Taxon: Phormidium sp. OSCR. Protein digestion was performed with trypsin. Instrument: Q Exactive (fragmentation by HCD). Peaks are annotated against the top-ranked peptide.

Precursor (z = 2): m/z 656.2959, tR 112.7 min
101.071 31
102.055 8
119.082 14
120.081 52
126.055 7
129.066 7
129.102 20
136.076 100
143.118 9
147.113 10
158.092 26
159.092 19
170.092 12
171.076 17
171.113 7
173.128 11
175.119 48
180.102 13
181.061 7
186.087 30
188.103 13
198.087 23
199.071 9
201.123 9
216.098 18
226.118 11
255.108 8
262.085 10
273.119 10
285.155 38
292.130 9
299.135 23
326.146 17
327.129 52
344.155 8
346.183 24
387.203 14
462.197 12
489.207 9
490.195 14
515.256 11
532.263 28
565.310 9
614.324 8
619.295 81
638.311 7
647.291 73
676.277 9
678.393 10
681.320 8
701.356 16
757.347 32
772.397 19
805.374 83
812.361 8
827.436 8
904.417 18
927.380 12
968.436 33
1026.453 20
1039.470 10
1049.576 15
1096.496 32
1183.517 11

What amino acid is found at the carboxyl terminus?
Arginine [R].

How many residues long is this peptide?
11 residues.

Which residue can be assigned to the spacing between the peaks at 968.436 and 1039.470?
That is a gap of 71.034, so it matches alanine (A) (residue mass 71.037).

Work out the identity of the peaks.
ion	m/z
y1	175.119
y3	346.183
y4	532.263
y5	619.295
y6	805.374
y7	968.436
y8	1039.470
y9	1096.496
y10	1183.517
b2	216.098
b3	273.119
b4	344.155
y1-NH3	158.092
b2-H2O	198.087
b2-NH3	199.071
b3-H2O	255.108
b4-H2O	326.146
b4-NH3	327.129
b5-H2O	489.207
b5-NH3	490.195
b6-NH3	676.277
a1	101.071
a2	188.103
prec-H2O^2+	647.291
internal-GA	129.066
internal-GAY	292.130
imm(Y)	136.076
imm(W)	159.092

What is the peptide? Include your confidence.
QSGAYWSWGNR (prob. 0.99)